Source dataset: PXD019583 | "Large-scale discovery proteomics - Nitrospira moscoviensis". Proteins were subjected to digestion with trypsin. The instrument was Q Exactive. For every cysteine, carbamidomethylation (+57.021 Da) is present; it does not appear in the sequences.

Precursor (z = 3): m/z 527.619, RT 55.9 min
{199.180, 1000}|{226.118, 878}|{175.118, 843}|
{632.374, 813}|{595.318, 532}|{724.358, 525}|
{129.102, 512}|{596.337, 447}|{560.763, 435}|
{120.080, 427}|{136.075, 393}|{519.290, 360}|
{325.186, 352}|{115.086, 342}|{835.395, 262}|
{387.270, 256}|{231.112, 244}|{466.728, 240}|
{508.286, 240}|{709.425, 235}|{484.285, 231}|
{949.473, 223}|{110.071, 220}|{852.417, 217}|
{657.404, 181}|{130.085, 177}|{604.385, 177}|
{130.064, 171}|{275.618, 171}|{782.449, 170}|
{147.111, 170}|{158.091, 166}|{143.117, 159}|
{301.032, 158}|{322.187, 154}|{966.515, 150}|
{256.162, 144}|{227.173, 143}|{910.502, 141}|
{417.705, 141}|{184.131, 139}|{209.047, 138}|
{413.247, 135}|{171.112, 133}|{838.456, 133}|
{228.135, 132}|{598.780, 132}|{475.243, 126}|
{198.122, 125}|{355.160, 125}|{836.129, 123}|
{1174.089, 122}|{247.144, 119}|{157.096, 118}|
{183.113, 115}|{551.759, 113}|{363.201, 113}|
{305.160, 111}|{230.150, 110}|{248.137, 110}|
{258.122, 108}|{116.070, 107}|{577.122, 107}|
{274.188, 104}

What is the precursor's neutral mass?
Evaluating 3 × (m/z − 1.00728) gives 1579.835 Da.

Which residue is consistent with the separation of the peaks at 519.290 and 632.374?
The gap is 113.084, which matches leucine or isoleucine (L/I), residue mass 113.084.

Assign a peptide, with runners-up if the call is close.
- KGIGYLPQESSVFR, probability 99%

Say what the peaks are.
120.080: immonium F; 136.075: immonium Y; 158.091: y1-NH3; 175.118: y1; 228.135: internal-GIG; 305.160: y2-NH3; 322.187: y2; 355.160: internal-PQE; 417.705: y7-H2O^2; 466.728: y8-NH3^2; 475.243: y8^2; 508.286: y4; 519.290: b5; 595.318: y5; 632.374: b6; 724.358: y6; 835.395: y7-NH3; 852.417: y7; 949.473: y8

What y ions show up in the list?
y1, y2, y4, y5, y6, y7 and y8.